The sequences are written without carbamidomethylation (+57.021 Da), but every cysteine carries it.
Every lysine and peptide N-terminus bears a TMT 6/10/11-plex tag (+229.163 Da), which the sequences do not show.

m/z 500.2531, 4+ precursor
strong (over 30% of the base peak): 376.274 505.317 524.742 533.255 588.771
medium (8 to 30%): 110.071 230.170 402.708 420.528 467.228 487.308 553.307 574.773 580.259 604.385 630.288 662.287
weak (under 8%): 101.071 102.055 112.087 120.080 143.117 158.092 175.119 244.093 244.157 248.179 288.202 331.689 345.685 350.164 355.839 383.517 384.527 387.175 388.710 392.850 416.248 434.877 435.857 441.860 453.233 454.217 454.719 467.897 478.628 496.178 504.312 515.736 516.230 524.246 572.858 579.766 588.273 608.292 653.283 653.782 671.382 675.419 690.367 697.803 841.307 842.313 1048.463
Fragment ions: y1 (376.274) | y2 (505.317) | y3 (604.385) | y4 (675.419) | b1 (416.248) | b2 (553.307) | b3 (690.367) | b3 2+ (345.685) | b4 2+ (402.708) | b5 2+ (467.228) | b6 2+ (524.742) | b6 3+ (350.164) | b7 2+ (588.771) | b7 3+ (392.850) | b8 2+ (662.287) | b8 3+ (441.860) | b9 2+ (697.803) | y2-H2O (487.308) | y2-H2O 2+ (244.157) | b6-H2O 2+ (515.736) | b6-NH3 2+ (516.230) | b7-H2O 2+ (579.766) | b7-NH3 2+ (580.259) | b8-H2O 2+ (653.283) | int. NE (244.093) | int. HNED (496.178) | imm. Q (101.071) | imm. E (102.055) | imm. H (110.071) | tag ion (230.170)
Sequence: WHHNEDQM(+15.99)AVEK
Probability: 99%
Lower-ranked matches: n/a
PTMs: oxidation on M8; Calculated monoisotopic mass: 1996.9831 Da; Error: +0.1 ppm; Backbone bonds with an ion: 11 of 11; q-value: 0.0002; Precursor neutral mass: 1996.983 Da; Residues the ladder does not order: none

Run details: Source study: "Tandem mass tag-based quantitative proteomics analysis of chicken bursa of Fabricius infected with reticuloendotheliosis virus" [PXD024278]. The specimen is from Gallus gallus. Recorded for this sample: strain: specific-pathogen-free chicken; material: bursa of Fabricius; fraction: 5. Enzyme used for proteolysis: trypsin. Fragmentation was carried out by HCD, with Q Exactive Plus as the instrument.